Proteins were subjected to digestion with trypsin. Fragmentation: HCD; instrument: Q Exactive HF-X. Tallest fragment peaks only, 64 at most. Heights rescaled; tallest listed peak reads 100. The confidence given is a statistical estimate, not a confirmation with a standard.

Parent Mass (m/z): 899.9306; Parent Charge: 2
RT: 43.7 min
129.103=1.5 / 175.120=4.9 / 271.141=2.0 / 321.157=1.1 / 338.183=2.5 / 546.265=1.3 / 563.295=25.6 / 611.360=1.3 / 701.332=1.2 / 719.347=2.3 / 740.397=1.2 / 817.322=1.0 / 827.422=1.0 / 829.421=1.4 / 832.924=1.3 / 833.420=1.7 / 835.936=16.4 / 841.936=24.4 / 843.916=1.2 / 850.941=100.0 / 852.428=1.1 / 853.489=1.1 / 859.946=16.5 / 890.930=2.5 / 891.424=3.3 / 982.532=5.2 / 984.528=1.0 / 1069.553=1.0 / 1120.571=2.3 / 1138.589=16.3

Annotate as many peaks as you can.
175.120 y1, 338.183 y2, 563.295 y4, 817.322 y6, 271.141 b3, 611.360 b6, 740.397 b7, 853.489 b8, 982.532 b9, 1069.553 b10, 321.157 y2-NH3, 546.265 y4-NH3, 719.347 y6-H3PO4, 1138.589 b11-H3PO4, 850.941 prec-H3PO4 2+, 890.930 prec-H2O 2+, 891.424 prec-NH3 2+

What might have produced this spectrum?
AAQLAREIESS[+79.9663]PQYR (confidence 98%)

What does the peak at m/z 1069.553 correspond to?
Peak m/z 1069.553 -> b10: the first 10 residues (AAQLAREIES), charge 1+.

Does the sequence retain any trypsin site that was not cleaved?
1, namely after R6.

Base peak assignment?
m/z 850.941 is due to prec-H3PO4 2+, that is, the whole peptide after loss of phosphoric acid.

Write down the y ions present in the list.
y1, y2, y4 and y6.